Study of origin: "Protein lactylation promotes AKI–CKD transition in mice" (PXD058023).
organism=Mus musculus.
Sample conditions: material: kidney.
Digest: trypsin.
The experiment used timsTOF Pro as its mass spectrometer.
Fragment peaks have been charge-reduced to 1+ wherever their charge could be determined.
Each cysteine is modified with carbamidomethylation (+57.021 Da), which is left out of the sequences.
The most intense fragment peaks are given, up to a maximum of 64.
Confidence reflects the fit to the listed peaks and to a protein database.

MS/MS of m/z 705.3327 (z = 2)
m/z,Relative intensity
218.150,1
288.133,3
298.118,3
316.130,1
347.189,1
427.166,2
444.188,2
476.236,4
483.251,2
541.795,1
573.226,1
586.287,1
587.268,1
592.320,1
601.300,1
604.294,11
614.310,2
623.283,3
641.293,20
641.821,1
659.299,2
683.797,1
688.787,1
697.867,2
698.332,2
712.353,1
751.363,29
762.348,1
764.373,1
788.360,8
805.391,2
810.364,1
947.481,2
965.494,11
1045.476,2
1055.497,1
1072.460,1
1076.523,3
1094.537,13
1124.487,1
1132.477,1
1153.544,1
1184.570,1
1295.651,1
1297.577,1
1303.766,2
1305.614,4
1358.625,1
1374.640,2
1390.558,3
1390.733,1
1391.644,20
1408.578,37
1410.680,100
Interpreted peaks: y2 = 218.150, y3 = 347.189, y4 = 476.236, y5 = 604.294, y6 = 751.363, y7 = 965.494, y7^2 = 483.251, y8 = 1094.537, b2 = 316.130, b4 = 659.299, y5-H2O = 586.287, y5-NH3 = 587.268, y7-H2O = 947.481, y8-H2O = 1076.523, b2-H2O = 298.118, b3-H2O = 427.166, b4-H2O = 641.293, b5-H2O = 788.360, a2 = 288.133
Proposed peptide: EWEK(hib)FQEEAK
Confidence: fairly confident, 90%
Other contenders: none close
Precursor mass error: -0.2 ppm; Intensity explained: 36%; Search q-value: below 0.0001; Residues whose order the peaks leave open: E1-W2, A9-K10